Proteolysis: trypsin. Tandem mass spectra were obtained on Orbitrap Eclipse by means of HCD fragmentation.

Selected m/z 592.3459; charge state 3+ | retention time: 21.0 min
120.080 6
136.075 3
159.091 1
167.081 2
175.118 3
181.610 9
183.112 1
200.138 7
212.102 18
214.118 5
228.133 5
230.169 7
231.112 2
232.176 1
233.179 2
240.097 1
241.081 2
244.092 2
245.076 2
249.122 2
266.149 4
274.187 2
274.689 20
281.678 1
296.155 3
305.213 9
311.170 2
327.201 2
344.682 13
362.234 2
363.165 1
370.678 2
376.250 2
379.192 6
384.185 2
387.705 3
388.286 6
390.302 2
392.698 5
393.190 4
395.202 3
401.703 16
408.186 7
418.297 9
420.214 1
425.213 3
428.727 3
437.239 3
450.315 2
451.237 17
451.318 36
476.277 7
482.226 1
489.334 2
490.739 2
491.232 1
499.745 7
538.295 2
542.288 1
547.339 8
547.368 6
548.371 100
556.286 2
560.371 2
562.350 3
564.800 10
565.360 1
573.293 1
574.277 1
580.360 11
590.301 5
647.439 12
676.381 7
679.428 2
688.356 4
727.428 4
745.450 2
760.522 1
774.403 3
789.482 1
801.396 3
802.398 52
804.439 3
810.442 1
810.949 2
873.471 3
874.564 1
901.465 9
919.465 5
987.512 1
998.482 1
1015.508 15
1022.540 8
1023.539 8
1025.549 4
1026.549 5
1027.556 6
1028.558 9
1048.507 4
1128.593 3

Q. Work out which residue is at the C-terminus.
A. Residue: lysine (K).

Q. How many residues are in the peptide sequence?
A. The peptide has 11 residues.

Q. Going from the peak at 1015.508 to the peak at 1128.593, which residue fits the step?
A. Gap of 113.085 observed, consistent with residue mass 113.084 for leucine or isoleucine (L/I).

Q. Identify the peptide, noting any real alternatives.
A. [+304.2071]-GNDPNVNIVPK[+304.2071] 0.99

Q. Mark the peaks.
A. 200.138 = internal NI-CO, 212.102 = internal PN, 214.118 = internal NV, 228.133 = internal NI, 274.689 = y2++, 305.213 = tag ion, 311.170 = internal PNV, 327.201 = internal VNI, 362.234 = b1, 425.213 = internal PNVN, 451.318 = y1, 476.277 = b2, 538.295 = internal PNVNI, 548.371 = y2, 573.293 = b3-H2O, 574.277 = b3-NH3, 647.439 = y3, 688.356 = b4, 760.522 = y4, 774.403 = a5, 802.398 = b5, 873.471 = a6, 874.564 = y5, 901.465 = b6, 987.512 = a7, 998.482 = b7-NH3, 1015.508 = b7, 1128.593 = b8